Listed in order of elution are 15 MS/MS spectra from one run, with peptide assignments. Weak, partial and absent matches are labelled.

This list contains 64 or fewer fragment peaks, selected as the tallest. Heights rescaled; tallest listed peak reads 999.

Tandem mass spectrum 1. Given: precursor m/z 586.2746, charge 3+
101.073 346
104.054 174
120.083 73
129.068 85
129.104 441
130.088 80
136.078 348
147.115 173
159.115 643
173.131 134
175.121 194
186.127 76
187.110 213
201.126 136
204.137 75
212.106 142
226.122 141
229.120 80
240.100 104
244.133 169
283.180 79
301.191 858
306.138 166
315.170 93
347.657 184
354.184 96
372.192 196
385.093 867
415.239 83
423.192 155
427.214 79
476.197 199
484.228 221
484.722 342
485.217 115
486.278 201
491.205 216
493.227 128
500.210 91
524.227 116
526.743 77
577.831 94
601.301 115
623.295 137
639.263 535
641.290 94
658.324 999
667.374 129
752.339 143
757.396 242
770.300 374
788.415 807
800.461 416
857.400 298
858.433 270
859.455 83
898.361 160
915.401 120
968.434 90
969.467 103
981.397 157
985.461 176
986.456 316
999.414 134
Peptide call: DRGM(+15.99)YMQTVGDANPGK selected as M+1 (0.99)
Matched intensity: 48%
Residues the ladder does not order: D1-M4
Identified fragments: 147.12 y1, 204.14 y2, 301.19 y3, 415.24 y4, 486.28 y5, 601.30 y6, 658.32 y7, 757.40 y8, 858.43 y9, 476.20 b4, 639.26 b5, 770.30 b6, 898.36 b7, 999.41 b8, 500.21 b8²⁺, 129.10 y1-H2O, 130.09 y1-NH3, 186.13 y2-H2O, 187.11 y2-NH3, 283.18 y3-H2O, 641.29 y7-NH3, 969.47 y10-NH3, 981.40 b8-H2O, 491.21 b8-H2O²⁺, 524.23 internal YMQT, 101.07 imm Q, 104.05 imm M, 136.08 imm Y

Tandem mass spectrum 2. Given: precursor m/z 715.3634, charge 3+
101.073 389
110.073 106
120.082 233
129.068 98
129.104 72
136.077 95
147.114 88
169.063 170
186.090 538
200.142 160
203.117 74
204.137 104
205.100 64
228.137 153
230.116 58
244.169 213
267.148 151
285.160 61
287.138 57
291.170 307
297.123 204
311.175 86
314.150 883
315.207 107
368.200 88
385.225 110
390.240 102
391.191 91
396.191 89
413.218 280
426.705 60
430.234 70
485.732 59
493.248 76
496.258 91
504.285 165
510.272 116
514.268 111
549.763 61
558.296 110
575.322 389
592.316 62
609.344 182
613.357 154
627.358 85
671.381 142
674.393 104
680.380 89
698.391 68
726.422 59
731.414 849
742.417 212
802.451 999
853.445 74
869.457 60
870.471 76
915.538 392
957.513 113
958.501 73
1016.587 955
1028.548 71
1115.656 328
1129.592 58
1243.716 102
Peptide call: AGTMTT(-18.01)VHAYTASQALQDAPK (0.45) or AGTMT(-18.01)TVHAYTASQALQDAPK (0.40)
The fragments leave the site open.
Identified fragments under the best match: 147.11 y1, 244.17 y2, 315.21 y3, 430.23 y4, 558.30 y5, 671.38 y6, 742.42 y7, 870.47 y8, 957.51 y9, 1028.55 y10, 1129.59 y11, 129.07 b2, 230.12 b3, 391.19 b8²⁺, 426.71 b9²⁺, 129.10 y1-H2O, 853.45 y8-NH3, 549.76 b11-H2O²⁺, 101.07 a2, 110.07 imm H, 136.08 imm Y

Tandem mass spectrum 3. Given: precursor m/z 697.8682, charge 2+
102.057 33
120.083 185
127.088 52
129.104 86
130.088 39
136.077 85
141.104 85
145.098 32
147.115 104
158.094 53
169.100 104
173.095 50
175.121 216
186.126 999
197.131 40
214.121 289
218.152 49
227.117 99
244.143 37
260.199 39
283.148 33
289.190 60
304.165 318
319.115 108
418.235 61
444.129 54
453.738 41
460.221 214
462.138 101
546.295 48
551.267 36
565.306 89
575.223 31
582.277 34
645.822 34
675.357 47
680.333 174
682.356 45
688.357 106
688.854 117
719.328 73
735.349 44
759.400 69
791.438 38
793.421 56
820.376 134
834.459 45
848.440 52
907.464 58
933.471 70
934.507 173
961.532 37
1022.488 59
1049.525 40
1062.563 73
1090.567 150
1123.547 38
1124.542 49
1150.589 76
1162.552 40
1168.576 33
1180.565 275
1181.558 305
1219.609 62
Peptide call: SRTDFQILEER selected as M+1 (0.99)
Matched intensity: 31%
Residues the ladder does not order: S1-R2, T3-D4, F5-Q6, L8-E9
Identified fragments: 175.12 y1, 304.17 y2, 546.30 y4, 934.51 y7, 1150.59 y9, 244.14 b2, 460.22 b4, 735.35 b6, 848.44 b7, 1090.57 b9, 1219.61 b10, 158.09 y1-NH3, 227.12 b2-NH3, 688.36 p-H2O²⁺, 688.85 p-NH3²⁺, 102.06 imm E, 120.08 imm F

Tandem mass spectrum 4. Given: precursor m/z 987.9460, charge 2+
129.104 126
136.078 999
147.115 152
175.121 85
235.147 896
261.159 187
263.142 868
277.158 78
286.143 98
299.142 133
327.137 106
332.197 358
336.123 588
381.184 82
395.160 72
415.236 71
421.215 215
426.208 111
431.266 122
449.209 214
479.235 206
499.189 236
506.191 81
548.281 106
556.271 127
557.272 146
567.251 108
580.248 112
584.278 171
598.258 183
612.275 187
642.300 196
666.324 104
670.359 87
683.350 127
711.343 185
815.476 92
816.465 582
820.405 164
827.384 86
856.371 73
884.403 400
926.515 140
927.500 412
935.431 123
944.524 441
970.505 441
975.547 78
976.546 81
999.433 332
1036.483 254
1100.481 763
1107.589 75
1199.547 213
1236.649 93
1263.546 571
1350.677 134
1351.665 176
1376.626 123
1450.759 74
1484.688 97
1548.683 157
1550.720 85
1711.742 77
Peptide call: VYYGDLYTDGGQYM(+15.99)ANK selected as M+1 (0.99)
Matched intensity: 68%
Residues the ladder does not order: V1-Y2, G4-D5, G11-Q12
Identified fragments: 147.12 y1, 261.16 y2, 332.20 y3, 479.24 y4, 642.30 y5, 827.38 y7, 884.40 y8, 999.43 y9, 1100.48 y10, 1263.55 y11, 1376.63 y12, 1548.68 y14, 1711.74 y15, 856.37 y15²⁺, 263.14 b2, 426.21 b3, 598.26 b5, 711.34 b6, 129.10 y1-H2O, 415.24 y4-CH4SO, 820.41 y8-CH4SO, 935.43 y9-CH4SO, 1036.48 y10-CH4SO, 1199.55 y11-CH4SO, 1484.69 y14-CH4SO, 580.25 b5-H2O, 235.15 a2, 683.35 a6, 277.16 internal LY, 286.14 internal GDL, 299.14 internal YY-CO, 327.14 internal YY, 336.12 internal YGD, 449.21 internal YGDL, 499.19 internal YYGD, 136.08 imm Y

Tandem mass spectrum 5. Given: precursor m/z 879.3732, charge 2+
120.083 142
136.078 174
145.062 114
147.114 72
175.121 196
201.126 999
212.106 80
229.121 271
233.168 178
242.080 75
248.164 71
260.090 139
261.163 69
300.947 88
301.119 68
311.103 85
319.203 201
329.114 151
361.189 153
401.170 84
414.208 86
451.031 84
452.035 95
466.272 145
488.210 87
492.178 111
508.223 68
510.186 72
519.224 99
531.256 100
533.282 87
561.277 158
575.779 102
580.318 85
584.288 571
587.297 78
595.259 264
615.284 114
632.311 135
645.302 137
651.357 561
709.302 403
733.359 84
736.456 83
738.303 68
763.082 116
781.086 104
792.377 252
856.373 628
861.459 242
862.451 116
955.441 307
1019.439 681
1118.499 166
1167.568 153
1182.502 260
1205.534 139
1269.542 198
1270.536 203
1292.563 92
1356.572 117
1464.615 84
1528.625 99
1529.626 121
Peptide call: DLN(+0.98)GSSYYFNSM(+15.99)GER selected as M+1 (0.90)
Matched intensity: 59%
Residues the ladder does not order: D1-L2, N3-G4, G13-E14
Identified fragments: 175.12 y1, 361.19 y3, 508.22 y4, 595.26 y5, 709.30 y6, 856.37 y7, 1019.44 y8, 1182.50 y9, 1269.54 y10, 1356.57 y11, 1528.63 y13, 229.12 b2, 401.17 b4, 488.21 b5, 738.30 b7, 531.26 y5-CH4SO, 645.30 y6-CH4SO, 792.38 y7-CH4SO, 955.44 y8-CH4SO, 1118.50 y9-CH4SO, 1205.53 y10-CH4SO, 1464.62 y13-CH4SO, 201.13 a2, 145.06 internal GS, 242.08 internal N(+0.98)GS-H2O, 260.09 internal N(+0.98)GS, 120.08 imm F, 136.08 imm Y, 1270.54 y10 13C, 1529.63 y13 13C

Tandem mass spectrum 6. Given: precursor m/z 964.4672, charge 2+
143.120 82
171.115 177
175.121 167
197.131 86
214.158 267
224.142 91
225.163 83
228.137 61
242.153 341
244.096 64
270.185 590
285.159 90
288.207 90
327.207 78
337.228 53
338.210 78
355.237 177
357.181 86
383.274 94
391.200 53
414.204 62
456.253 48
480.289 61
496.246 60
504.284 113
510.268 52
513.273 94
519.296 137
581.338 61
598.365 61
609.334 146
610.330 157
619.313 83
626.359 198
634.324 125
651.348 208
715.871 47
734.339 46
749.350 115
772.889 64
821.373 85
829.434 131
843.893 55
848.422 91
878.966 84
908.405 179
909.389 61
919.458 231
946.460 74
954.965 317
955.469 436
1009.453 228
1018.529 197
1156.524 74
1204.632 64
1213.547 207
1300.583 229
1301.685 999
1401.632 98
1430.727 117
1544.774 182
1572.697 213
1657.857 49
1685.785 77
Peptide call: QLIGNTSGFTSSDDSELR selected as M+1 (0.99)
Matched intensity: 42%
Residues the ladder does not order: Q1-L2, G4-N5, S15-E16
Identified fragments: 175.12 y1, 288.21 y2, 504.28 y4, 619.31 y5, 734.34 y6, 821.37 y7, 908.41 y8, 1009.45 y9, 1156.52 y10, 1213.55 y11, 1300.58 y12, 1401.63 y13, 1572.70 y15, 1685.79 y16, 242.15 b2, 355.24 b3, 224.14 b2-H2O, 337.23 b3-H2O, 338.21 b3-NH3, 610.33 b6-NH3, 214.16 a2, 954.97 p-H2O²⁺, 285.16 internal IGN, 955.47 p-H2O²⁺ 13C

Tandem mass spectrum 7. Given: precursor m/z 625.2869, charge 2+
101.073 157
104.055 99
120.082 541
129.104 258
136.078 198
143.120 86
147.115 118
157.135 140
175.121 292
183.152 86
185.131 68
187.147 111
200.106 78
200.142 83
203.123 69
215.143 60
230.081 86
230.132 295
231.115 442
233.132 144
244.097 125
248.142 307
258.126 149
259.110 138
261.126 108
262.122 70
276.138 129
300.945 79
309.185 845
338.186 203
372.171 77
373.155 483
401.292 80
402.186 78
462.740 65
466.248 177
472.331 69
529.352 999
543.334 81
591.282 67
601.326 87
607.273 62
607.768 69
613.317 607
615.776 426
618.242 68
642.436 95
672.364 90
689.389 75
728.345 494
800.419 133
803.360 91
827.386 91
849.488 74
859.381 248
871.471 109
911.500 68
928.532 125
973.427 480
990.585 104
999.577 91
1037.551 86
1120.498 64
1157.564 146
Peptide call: QFNMDFQYR selected as M+1 (0.99)
Matched intensity: 46%
Residues the ladder does not order: none
Identified fragments: 175.12 y1, 338.19 y2, 466.25 y3, 613.32 y4, 728.35 y5, 859.38 y6, 973.43 y7, 1120.50 y8, 276.14 b2, 258.13 b2-H2O, 259.11 b2-NH3, 372.17 b3-H2O, 373.16 b3-NH3, 618.24 b5-H2O, 101.07 a1, 248.14 a2, 615.78 p-H2O²⁺, 262.12 internal FN, 104.06 imm M, 120.08 imm F, 136.08 imm Y

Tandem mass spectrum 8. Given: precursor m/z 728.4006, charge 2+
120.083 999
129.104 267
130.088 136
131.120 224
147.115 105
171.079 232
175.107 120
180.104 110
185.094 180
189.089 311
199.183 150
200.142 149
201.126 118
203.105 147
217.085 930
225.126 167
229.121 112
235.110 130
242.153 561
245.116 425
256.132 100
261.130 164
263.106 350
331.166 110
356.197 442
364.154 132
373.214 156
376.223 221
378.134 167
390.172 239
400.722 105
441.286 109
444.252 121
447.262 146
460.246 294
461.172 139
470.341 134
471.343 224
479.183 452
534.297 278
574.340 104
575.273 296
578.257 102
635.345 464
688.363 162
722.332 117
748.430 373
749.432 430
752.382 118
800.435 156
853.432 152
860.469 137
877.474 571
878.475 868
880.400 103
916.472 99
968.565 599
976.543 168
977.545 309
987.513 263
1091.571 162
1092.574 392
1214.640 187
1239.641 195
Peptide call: LQNIADIIN(+0.98)SKPE (0.99)
Precursor error: +17.1 ppm
Matched intensity: 19%
Residues the ladder does not order: L1-Q2, D6-I7, P12-E13
Identified fragments: 245.12 y2, 373.21 y3, 460.25 y4, 575.27 y5, 688.36 y6, 916.47 y8, 987.51 y9, 1214.64 y11, 242.15 b2, 356.20 b3, 225.13 b2-NH3

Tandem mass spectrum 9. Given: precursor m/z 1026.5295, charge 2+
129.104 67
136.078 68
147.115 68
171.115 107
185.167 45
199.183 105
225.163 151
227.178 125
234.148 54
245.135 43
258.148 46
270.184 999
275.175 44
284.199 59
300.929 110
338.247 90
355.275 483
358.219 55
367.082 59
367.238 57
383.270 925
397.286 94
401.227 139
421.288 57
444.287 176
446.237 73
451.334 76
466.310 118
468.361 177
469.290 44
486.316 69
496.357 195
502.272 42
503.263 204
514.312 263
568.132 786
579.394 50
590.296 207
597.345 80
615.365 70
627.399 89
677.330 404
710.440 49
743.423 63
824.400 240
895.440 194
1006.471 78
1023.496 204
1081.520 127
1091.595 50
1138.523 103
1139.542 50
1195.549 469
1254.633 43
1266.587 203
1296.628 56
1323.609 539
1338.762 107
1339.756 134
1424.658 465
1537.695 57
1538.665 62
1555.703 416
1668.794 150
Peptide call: IGVIIMTGAGDQAFSSGGNQK selected as M+1 (0.99)
Matched intensity: 69%
Residues the ladder does not order: I1-G2, G18-N19
Identified fragments: 147.12 y1, 275.18 y2, 446.24 y4, 503.26 y5, 590.30 y6, 677.33 y7, 824.40 y8, 895.44 y9, 1023.50 y10, 1138.52 y11, 1195.55 y12, 1266.59 y13, 1323.61 y14, 1424.66 y15, 1555.70 y16, 1668.79 y17, 171.12 b2, 270.18 b3, 383.27 b4, 496.36 b5, 627.40 b6, 129.10 y1-H2O, 258.15 y2-NH3, 1006.47 y10-NH3, 1537.70 y16-H2O, 1538.67 y16-NH3, 710.44 b7-H2O, 355.28 a4, 468.36 a5, 199.18 internal II-CO, 227.18 internal II, 245.14 internal IM, 358.22 internal IIM

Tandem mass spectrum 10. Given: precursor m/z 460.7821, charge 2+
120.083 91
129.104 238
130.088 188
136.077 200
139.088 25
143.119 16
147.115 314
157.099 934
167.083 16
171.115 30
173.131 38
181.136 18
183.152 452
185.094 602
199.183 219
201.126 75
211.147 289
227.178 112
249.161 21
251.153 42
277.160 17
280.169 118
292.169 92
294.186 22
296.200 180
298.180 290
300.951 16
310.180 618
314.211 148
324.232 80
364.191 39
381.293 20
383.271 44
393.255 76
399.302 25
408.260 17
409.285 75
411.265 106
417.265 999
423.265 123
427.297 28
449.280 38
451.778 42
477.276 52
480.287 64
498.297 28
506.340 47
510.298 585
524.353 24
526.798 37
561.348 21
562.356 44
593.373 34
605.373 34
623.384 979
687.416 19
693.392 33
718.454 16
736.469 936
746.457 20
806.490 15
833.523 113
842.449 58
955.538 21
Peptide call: SPLLSIYK (0.99)
Precursor error: +12.8 ppm
Matched intensity: 93%
Residues the ladder does not order: none
Identified fragments: 147.12 y1, 310.18 y2, 423.27 y3, 510.30 y4, 623.38 y5, 736.47 y6, 833.52 y7, 417.27 y7²⁺, 185.09 b2, 298.18 b3, 411.27 b4, 498.30 b5, 129.10 y1-H2O, 130.09 y1-NH3, 292.17 y2-H2O, 605.37 y5-H2O, 718.45 y6-H2O, 408.26 y7-H2O²⁺, 167.08 b2-H2O, 280.17 b3-H2O, 393.26 b4-H2O, 480.29 b5-H2O, 593.37 b6-H2O, 157.10 a2, 383.27 a4, 451.78 p-H2O²⁺, 173.13 internal LS-CO, 183.15 internal PL-CO, 199.18 internal LL-CO, 201.13 internal LS, 211.15 internal PL, 227.18 internal LL, 249.16 internal IY-CO, 277.16 internal IY, 296.20 internal LLS-H2O, 314.21 internal LLS, 324.23 internal PLL, 364.19 internal SIY, 427.30 internal LLSI, 477.28 internal LSIY, 524.35 internal PLLSI, 687.42 internal PLLSIY, 136.08 imm Y

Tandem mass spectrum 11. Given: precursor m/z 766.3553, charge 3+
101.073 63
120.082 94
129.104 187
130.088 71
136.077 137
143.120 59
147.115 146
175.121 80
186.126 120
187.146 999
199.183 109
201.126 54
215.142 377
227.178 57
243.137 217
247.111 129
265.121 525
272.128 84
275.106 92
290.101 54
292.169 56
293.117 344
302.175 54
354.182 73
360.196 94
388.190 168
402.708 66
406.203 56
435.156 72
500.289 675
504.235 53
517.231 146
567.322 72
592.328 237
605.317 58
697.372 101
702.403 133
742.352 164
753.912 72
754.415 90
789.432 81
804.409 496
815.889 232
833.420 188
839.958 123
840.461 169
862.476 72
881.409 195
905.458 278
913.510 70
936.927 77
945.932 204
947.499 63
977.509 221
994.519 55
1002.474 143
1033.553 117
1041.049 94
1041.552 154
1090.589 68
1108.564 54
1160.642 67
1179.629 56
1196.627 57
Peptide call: EYIEMFGDDYKTPDGFNVR selected as M+1 (0.99)
Matched intensity: 48%
Residues the ladder does not order: E1-Y2, G7-D9, G15-V18
Identified fragments: 175.12 y1, 592.33 y5, 354.18 y6²⁺, 804.41 y7, 402.71 y7²⁺, 905.46 y8, 1033.55 y9, 1196.63 y10, 742.35 y13²⁺, 815.89 y14²⁺, 881.41 y15²⁺, 945.93 y16²⁺, 1002.47 y17²⁺, 293.12 b2, 406.20 b3, 936.93 y16-H2O²⁺, 275.11 b2-H2O, 388.19 b3-H2O, 517.23 b4-H2O, 265.12 a2, 215.14 internal IE-CO, 243.14 internal IE, 292.17 internal YK, 435.16 internal FGDD, 120.08 imm F, 136.08 imm Y

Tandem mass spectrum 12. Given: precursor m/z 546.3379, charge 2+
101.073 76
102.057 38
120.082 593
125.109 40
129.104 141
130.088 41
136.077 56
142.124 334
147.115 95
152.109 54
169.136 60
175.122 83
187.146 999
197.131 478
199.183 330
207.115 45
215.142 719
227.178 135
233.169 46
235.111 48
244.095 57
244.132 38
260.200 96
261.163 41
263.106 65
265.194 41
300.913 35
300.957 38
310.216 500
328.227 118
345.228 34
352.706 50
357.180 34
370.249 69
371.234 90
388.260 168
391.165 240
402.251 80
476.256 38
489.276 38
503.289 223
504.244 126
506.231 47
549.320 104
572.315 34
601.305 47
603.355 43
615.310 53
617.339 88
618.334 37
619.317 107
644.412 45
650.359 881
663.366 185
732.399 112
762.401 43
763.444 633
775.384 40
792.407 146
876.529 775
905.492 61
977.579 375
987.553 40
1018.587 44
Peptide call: ITLIFDQLK selected as M+1 (0.99)
Matched intensity: 77%
Residues the ladder does not order: none
Identified fragments: 147.12 y1, 260.20 y2, 388.26 y3, 503.29 y4, 650.36 y5, 763.44 y6, 876.53 y7, 977.58 y8, 215.14 b2, 328.23 b3, 129.10 y1-H2O, 130.09 y1-NH3, 370.25 y3-H2O, 371.23 y3-NH3, 197.13 b2-H2O, 310.22 b3-H2O, 187.15 a2, 199.18 internal LI-CO, 227.18 internal LI, 233.17 internal IF-CO, 235.11 internal FD-CO, 244.10 internal DQ, 261.16 internal IF, 263.11 internal FD, 357.18 internal DQL, 391.17 internal FDQ, 489.28 internal LIFD, 101.07 imm Q, 120.08 imm F

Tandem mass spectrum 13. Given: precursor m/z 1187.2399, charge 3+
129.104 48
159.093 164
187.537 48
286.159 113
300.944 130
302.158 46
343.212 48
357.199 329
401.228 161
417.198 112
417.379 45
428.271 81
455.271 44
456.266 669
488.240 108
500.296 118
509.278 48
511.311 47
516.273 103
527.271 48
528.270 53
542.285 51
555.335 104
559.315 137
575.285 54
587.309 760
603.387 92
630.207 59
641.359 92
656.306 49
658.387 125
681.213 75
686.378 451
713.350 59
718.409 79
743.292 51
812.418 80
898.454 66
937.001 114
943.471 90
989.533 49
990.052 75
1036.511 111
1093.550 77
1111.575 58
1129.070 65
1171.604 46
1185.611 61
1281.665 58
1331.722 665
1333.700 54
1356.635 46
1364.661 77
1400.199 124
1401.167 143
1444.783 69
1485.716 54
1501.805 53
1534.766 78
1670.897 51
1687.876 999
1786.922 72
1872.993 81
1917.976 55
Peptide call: ASDSDNGLAEDDLAIFEGQLNTTQHLFM(+15.99)FTNK selected as M+1 (0.45) or ASDSDN(+0.98)GLAEDDLAIFEGQLNTTQHLFM(+15.99)FTNK (0.15)
The 1 Da shift has two readings: isotope or deamidation.
Identified fragments under the best match: 509.28 y4, 656.31 y5, 527.27 y8²⁺, 898.45 y15²⁺, 1036.51 y17²⁺, 1364.66 y23²⁺, 1400.20 y24²⁺, 129.10 y1-H2O, 989.53 y8-CH4SO, 630.21 b7-NH3, 743.29 b8-NH3

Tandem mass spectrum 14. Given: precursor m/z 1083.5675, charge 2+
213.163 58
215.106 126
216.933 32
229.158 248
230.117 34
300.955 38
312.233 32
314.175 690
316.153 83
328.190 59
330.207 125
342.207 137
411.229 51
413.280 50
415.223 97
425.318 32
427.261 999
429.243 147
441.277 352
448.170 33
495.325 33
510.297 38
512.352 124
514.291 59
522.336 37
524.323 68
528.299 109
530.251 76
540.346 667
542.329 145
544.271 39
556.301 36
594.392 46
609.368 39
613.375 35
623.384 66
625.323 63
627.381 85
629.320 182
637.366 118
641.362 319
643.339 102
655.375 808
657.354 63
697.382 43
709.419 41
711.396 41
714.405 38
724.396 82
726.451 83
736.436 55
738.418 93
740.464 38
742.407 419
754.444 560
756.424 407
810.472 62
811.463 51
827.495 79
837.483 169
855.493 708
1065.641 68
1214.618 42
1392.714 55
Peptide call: unidentified

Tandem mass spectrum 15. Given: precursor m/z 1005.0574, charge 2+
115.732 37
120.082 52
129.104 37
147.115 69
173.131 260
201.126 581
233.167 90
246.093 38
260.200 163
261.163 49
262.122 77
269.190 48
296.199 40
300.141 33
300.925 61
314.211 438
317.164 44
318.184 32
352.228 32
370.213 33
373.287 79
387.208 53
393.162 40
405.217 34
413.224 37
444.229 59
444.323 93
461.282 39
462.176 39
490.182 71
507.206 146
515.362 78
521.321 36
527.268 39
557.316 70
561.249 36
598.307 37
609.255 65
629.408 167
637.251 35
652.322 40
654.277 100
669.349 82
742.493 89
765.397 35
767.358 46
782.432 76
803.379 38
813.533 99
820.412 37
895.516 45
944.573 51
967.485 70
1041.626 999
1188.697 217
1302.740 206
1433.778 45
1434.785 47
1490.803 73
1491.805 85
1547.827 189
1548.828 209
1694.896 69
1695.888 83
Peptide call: SIIFGGMNFPMALNAAILK selected as M+1 (0.99)
Matched intensity: 82%
Residues the ladder does not order: S1-I2
Identified fragments: 147.12 y1, 260.20 y2, 373.29 y3, 444.32 y4, 515.36 y5, 629.41 y6, 742.49 y7, 813.53 y8, 944.57 y9, 1041.63 y10, 521.32 y10²⁺, 1188.70 y11, 1302.74 y12, 1433.78 y13, 1490.80 y14, 1547.83 y15, 1694.90 y16, 201.13 b2, 314.21 b3, 461.28 b4, 820.41 b8, 967.49 b9, 129.10 y1-H2O, 296.20 b3-H2O, 557.32 b6-H2O, 803.38 b8-NH3, 173.13 a2, 233.17 internal IF-CO, 246.09 internal MN, 261.16 internal IF, 262.12 internal NF, 300.14 internal PMA, 318.18 internal IFG, 370.21 internal ALNA, 393.16 internal MNF, 413.22 internal PMAL, 527.27 internal PMALN, 598.31 internal PMALNA, 120.08 imm F, 1434.79 y13 13C, 1491.81 y14 13C, 1548.83 y15 13C, 1695.89 y16 13C

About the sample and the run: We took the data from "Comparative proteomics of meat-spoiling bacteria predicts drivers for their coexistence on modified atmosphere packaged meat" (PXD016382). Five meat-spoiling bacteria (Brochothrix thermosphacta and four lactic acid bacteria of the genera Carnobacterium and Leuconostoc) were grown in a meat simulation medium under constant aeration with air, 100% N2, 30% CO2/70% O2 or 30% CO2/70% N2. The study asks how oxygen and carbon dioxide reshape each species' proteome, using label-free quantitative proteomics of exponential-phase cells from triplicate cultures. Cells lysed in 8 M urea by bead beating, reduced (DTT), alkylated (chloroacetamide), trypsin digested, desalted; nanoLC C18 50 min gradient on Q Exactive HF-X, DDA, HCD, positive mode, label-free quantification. The sample: material: bacterial cells; medium: meat simulation medium; time: exponential growth phase. The peptides result from digestion with trypsin. Peptides were fragmented with HCD and the spectra were recorded on Q Exactive HF-X.